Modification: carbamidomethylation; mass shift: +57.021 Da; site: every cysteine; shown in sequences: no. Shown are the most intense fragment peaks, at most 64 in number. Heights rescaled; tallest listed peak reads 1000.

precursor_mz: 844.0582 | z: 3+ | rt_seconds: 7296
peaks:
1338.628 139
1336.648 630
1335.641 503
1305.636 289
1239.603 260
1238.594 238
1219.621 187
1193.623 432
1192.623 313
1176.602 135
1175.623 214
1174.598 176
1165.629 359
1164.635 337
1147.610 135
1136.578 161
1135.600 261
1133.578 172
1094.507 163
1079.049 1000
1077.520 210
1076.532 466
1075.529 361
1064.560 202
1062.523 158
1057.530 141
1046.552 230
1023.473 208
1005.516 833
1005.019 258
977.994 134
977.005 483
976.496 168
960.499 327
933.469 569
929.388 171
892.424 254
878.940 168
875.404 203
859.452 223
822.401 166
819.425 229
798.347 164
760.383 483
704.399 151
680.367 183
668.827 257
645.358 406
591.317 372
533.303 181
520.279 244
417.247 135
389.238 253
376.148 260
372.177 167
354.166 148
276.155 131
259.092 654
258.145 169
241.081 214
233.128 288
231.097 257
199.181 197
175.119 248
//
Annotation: 276.155: y2; 389.238: y3; 520.279: y4; 591.317: y5; 704.399: y6; 819.425: y7; 933.469: y8; 1046.552: y9; 1133.578: y10; 1305.636: y12; 892.424: b8; 1023.473: b9; 1094.507: b10; 258.145: y2-H2O; 875.404: b8-NH3
Call: LGFTMENVMAMGDSLNDIAMIEK
Probability: 0.99
Modified residues: none
Formula: C107H176N26O36S4
Monoisotopic mass: 2529.1623 Da
Intensity explained: 20%
From protein: Phosphoglycolate phosphatase (BATR1942_20735, A0ABM5M4H1)
Location: 188-210
Taxon: Bacillus atrophaeus
Neutral mass: 2529.153 Da

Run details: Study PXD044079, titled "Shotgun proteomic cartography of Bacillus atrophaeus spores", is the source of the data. The biological source of the sample is Bacillus atrophaeus ATCC 9372. Conditions of this sample: strain: ATCC 9372; material: spores; extract: SDS-PAGE single band, trypsin digest. The enzyme used for digestion was trypsin. Spectrometer: Q Exactive HF.